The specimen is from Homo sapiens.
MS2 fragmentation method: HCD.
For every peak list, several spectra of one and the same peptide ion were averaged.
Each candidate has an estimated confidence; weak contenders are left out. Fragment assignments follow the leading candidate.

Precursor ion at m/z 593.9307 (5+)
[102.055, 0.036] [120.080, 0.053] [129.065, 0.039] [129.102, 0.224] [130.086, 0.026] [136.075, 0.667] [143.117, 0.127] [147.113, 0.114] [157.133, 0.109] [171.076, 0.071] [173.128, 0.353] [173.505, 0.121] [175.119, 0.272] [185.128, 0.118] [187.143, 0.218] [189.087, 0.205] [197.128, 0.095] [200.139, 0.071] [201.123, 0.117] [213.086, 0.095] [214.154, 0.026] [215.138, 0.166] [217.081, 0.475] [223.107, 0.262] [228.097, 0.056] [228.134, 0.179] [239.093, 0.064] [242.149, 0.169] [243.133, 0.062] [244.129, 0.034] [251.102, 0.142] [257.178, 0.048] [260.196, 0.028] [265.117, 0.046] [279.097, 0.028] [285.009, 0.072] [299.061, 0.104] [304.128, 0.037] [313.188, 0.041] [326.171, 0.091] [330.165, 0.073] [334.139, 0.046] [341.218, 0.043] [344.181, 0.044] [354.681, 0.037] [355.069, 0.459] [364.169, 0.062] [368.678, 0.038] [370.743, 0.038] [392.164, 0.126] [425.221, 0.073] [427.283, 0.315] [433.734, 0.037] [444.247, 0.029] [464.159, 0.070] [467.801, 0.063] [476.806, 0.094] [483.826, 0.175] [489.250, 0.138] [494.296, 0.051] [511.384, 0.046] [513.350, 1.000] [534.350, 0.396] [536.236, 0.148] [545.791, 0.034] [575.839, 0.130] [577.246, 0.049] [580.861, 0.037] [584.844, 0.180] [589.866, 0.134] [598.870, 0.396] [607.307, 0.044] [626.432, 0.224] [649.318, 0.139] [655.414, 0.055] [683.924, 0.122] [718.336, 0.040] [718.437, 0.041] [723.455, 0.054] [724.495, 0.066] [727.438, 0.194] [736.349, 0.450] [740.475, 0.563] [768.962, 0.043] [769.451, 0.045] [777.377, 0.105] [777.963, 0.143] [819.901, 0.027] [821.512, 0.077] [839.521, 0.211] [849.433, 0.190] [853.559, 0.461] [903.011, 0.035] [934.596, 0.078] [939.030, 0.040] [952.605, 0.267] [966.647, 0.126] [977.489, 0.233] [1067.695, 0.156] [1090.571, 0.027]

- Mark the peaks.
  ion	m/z
E immonium	102.055
Y immonium	136.075
LA-CO internal	157.133
TS-H2O internal	171.076
a_2	173.128
y_1	175.119
LA internal	185.128
TL-CO internal	187.143
TS internal	189.087
TL-H2O internal	197.128
y_3-NH3++	200.139
b_2	201.123
LQ-CO internal	214.154
TL internal	215.138
SY-CO internal	223.107
LN internal	228.134
LQ internal	242.149
EL internal	243.133
KD internal	244.129
SY internal	251.102
y_4++	257.178
YT internal	265.117
DY internal	279.097
QLA internal	313.188
LET-H2O internal	326.171
LLN internal	341.218
LET internal	344.181
b_6++	368.678
y_6++	370.743
b_7++	425.221
y_7++	427.283
b_4	444.247
y_8++	483.826
b_8++	489.250
y_4	513.350
y_9++	534.350
KDYE internal	536.236
b_9++	545.791
y_10-H2O++	589.866
y_10++	598.870
b_5	607.307
y_5	626.432
y_11++	655.414
y_12++	683.924
b_6-H2O	718.336
y_13-H2O++	718.437
y_6-NH3	723.455
y_13++	727.438
b_6	736.349
y_6	740.475
y_14-H2O++	768.962
y_14-NH3++	769.451
y_14++	777.963
b_15-H2O++	819.901
b_7	849.433
y_7	853.559
y_16++	903.011
y_8	966.647
b_8	977.489
y_9	1067.695
b_9	1090.571

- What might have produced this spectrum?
  SIKDYELQLASYTSGLETLLNIPIKR
Chance of being right: 99%

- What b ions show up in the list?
  b2, b4, b5, b6, b7, b8 and b9.

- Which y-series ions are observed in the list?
  y1, y4, y5, y6, y7, y8, y9, y10, y11, y12, y13, y14 and y16.